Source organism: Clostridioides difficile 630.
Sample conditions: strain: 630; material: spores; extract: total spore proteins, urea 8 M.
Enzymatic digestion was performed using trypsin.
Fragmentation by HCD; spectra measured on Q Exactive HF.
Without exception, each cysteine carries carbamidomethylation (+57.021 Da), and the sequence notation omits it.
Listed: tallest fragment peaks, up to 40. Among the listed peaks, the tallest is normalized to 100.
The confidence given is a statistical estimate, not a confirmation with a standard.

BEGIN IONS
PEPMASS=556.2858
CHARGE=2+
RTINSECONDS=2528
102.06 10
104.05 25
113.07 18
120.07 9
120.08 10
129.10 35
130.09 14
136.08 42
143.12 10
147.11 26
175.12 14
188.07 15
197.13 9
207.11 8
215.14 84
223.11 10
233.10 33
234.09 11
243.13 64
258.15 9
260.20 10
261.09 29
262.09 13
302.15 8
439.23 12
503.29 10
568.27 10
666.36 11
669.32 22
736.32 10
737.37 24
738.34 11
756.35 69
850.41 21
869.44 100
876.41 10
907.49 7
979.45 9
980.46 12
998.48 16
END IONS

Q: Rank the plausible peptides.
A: LELSTETYR (99%)

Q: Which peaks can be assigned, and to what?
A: 102.06 -> immonium E, 136.08 -> immonium Y, 175.12 -> y1, 215.14 -> a2, 243.13 -> b2, 439.23 -> y3, 568.27 -> y4, 669.32 -> y5, 738.34 -> y6-H2O, 756.35 -> y6, 869.44 -> y7, 980.46 -> y8-H2O, 998.48 -> y8

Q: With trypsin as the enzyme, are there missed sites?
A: None were missed.

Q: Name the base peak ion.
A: The signal at m/z 869.44 is annotated y7: the last 7 residues (LSTETYR), charge 1+.

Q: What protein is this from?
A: HD domain-containing protein (CD630_35450, Q181E3), residues 142 to 150.

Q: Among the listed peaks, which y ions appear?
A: y1, y3, y4, y5, y6, y7 and y8.